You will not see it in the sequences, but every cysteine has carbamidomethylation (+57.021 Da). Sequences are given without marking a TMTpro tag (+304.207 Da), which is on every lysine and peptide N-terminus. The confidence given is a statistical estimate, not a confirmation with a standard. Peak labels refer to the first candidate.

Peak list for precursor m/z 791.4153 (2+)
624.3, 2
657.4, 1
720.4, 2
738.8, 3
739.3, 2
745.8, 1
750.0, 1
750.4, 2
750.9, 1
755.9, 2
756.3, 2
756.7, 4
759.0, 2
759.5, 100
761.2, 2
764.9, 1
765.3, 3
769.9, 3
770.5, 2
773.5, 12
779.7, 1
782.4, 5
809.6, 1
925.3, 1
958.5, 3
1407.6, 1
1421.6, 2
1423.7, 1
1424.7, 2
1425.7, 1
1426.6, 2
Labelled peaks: 958.5 = y(9) | 624.3 = b(3) | 782.4 = precursor-H2O^2+
Best match: GM(ox)DATEAQAVLR
Est. probability: 0.90
Calculated monoisotopic mass: 1580.8153 Da
Precursor mass error: +0.5 ppm
Bonds covered: 1 of 11
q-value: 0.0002
Source protein: Large ribosomal subunit protein uL22 (rplV, A0A291QE21)
Location: 26-37
Stretches of unproven order: G1-D3, A4-R12

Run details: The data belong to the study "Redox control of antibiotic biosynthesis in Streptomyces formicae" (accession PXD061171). The sample derives from Streptomyces formicae. Sample conditions: material: whole-cell biomass; medium: SFM agar; time: 5 days growth. Digestion protease: trypsin. Spectra were recorded on Orbitrap Eclipse using CID fragmentation. MS2 resolution: low (0.5 m/z tolerance).